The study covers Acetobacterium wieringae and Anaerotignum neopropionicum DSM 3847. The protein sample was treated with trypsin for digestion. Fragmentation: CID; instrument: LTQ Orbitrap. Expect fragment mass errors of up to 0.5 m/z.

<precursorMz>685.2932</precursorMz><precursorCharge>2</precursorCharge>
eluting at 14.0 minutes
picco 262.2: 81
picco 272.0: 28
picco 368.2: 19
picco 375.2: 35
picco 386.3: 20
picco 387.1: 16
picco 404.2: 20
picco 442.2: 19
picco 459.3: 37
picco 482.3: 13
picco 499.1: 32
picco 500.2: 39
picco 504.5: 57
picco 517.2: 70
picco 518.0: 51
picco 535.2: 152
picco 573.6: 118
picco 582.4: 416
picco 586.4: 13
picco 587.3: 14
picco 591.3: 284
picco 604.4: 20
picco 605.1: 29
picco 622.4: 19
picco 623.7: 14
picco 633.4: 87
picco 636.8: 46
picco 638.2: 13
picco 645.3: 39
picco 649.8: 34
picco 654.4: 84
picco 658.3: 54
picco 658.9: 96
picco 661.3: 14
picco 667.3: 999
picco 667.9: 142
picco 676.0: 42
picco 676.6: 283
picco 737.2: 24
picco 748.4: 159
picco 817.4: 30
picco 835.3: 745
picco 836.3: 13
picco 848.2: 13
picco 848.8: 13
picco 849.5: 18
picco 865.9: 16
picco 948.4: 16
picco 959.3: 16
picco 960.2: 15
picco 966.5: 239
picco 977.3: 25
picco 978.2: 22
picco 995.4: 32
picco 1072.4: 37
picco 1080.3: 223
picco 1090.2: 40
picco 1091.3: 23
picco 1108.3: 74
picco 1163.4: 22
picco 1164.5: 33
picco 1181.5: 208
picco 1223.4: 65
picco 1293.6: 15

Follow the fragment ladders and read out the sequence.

Precursor m/z 685.2932 at 2+ works out to 1368.572 Da neutral mass.

y series, C-terminal end first, starting from the mass of water plus a proton (19.018):
y? 375.2: +356.2 = a gap that this step does not resolve
y? 504.5: +129.3 = E
y? 633.4: +128.9 = E
y? 748.4: +115.0 = D
y? 835.3: +86.9 = S
y? 966.5: +131.2 = M
y? 1080.3: +113.8 = N
y? 1181.5: +101.2 = T
The whole peptide (MH+) lies 188.1 above the last y ion, matching tentatively G + M, or S + T, order unknown

Stepping through the b ions from the N-terminus, beginning from a proton (1.007):
b? 535.2: +534.2 = a gap that this step does not resolve
b? 737.2: +202.0 = tentatively A + M, or D + S, or T + T, order unknown
b? 995.4: +258.2 = a gap consistent with E + E
b? 1108.3: +112.9 = L/I
b? 1223.4: +115.1 = D
What remains between the final b ion and the whole peptide (MH+, less water)? 128.2 = K/Q

These steps get as far as <188.1>TNMSDEELD(K/Q), leaving the gaps open. Mass does not tell L from I, so L stands for either.

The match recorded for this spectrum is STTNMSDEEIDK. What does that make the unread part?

The gap of 188.1 is ST, calculated 188.080.
Calculated mass 1368.571 Da; observed 1368.572 Da.

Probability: 99%
Matched peaks: 835.3 -> y7 | 582.4 -> y10-H2O++ | 591.3 -> y10++ | 676.6 -> precursor-H2O++ | 966.5 -> y8 | 1080.3 -> y9 | 1181.5 -> y10 | 748.4 -> y6 | 535.2 -> b5 | 633.4 -> y5 | 262.2 -> y2 or a3 | 1108.3 -> b10 | 517.2 -> b5-H2O | 1223.4 -> b11 | 504.5 -> y4 | 375.2 -> y3 | 1164.5 -> y10-NH3 | 995.4 -> b9 | 817.4 -> y7-H2O | 605.1 -> b6-NH3 | 272.0 -> b3-H2O | 977.3 -> b9-H2O | 737.2 -> b7 | 1163.4 -> y10-H2O | 386.3 -> b4-H2O | 836.3 -> y7 isotope